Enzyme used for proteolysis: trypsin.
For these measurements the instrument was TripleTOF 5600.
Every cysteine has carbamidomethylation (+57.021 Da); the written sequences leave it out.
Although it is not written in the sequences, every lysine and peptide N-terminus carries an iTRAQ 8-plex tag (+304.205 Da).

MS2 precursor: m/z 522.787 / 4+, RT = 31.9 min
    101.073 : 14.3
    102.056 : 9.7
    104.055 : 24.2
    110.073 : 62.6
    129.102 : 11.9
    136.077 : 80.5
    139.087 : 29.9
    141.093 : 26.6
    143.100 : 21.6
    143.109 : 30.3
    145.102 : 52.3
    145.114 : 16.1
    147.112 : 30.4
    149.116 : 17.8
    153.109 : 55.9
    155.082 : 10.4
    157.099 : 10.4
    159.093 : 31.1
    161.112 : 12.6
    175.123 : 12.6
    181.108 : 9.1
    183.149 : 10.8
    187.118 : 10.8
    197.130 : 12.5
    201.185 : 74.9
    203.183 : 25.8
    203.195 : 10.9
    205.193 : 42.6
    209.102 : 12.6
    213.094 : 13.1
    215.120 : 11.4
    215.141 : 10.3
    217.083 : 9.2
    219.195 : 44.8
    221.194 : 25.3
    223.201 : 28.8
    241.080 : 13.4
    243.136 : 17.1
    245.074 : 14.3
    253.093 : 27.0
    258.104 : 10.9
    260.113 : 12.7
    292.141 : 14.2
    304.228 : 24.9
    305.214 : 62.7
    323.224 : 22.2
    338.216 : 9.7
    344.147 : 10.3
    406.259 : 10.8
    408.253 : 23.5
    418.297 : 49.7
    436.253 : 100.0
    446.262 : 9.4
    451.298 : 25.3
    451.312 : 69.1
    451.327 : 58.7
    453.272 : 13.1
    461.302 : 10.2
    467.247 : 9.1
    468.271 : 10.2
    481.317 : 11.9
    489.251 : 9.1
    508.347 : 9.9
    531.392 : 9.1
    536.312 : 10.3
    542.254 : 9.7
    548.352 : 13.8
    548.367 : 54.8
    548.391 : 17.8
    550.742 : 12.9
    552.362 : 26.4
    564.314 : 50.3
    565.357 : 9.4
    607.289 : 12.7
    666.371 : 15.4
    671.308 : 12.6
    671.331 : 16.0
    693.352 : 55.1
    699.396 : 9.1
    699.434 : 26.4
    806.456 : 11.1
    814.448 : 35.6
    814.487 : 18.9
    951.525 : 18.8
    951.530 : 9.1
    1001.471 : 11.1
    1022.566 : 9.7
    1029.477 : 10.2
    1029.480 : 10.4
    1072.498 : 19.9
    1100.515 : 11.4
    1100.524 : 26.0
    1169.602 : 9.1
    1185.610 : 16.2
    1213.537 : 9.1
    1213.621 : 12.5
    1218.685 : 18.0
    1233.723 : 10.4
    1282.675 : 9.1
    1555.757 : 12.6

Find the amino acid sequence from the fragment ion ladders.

From precursor m/z 522.787 and charge 4+, the neutral mass comes to 2087.119 Da.

y series, C-terminal residue first, counted from water plus a proton (19.018):
y1 451.312: +432.294 = K(+304.21)
y2 552.362: +101.050 = T
y3 699.434: +147.072 = F
y4 814.448: +115.014 = D
y5 951.525: +137.077 = H
y6 1022.566: +71.041 = A
y7 1169.602: +147.036 = M(+15.99)
y8 1282.675: +113.073 = L/I
What remains between the final y ion and the whole peptide (MH+)? 805.45 = an open gap

b series from the N-terminal end, starting value H+ (1.007):
b1 436.253: +435.246 = M with the terminal +304.21
b2 564.314: +128.061 = Q
b3 693.352: +129.038 = E

Between the cleavages of b 693.352 and y 1282.675, by the precursor mass: 113.11 = L/I

The peptide assignment is MQELLM[Oxidation]AHDFTK, for which the calculated mass is 2087.100 Da. The mass differences alone cannot distinguish L from I.

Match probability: 0.90
Fragment matches: y1 (451.312), y2 (552.362), y3 (699.434), y4 (814.448), y5 (951.525), y6 (1022.566), y7 (1169.602), y8 (1282.675), b1 (436.253), b2 (564.314), b3 (693.352), y8-64 (1218.685), a1 (408.253), a2 (536.312), imm E (102.056), imm M (104.055), imm H (110.073), tag ion (305.214)